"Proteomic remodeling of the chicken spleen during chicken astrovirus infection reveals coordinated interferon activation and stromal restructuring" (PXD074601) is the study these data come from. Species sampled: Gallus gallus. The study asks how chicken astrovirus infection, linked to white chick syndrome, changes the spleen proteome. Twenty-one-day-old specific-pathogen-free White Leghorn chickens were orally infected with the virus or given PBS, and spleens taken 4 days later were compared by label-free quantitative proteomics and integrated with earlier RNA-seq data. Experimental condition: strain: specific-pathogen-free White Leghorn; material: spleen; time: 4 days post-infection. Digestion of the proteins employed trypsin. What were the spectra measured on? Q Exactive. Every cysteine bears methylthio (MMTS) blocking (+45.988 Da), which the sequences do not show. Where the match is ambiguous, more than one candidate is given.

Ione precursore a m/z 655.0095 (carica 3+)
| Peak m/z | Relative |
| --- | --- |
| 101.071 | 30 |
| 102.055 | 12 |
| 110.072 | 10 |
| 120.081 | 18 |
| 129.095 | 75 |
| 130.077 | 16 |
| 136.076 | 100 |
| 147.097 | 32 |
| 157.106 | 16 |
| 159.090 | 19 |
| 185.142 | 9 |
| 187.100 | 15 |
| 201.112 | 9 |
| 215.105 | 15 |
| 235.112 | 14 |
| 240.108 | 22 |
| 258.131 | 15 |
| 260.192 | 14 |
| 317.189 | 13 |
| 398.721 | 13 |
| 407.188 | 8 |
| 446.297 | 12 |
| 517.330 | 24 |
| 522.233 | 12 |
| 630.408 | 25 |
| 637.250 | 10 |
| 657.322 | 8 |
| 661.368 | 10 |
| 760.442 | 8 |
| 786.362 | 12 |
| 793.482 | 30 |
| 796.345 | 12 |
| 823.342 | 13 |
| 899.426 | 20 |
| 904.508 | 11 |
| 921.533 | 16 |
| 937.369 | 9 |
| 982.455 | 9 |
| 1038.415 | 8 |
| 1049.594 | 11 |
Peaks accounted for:
ion	m/z
immonium Q	101.071
immonium E	102.055
immonium Y	136.076
y_2	260.192
y_4	446.297
y_5	517.330
y_6	630.408
b_6	657.322
b_7	786.362
y_7	793.482
y_8-NH3	904.508
y_8	921.533
y_10	1049.594
Interpretation: GVNKEEEQGAQYIASVLK, probability 0.99
Modifications: none
Molecular formula: C85H139N23O30
Mass error: +0.4 ppm
Backbone bonds with an ion: 9 of 17
Protein: Scinderin (SCIN, Q5ZIV9)
Protein positions: 557-574
Precursor neutral mass: 1962.007 Da
Order not fixed by the main ion series: G1-E6, G9-A10, S15-V16, L17-K18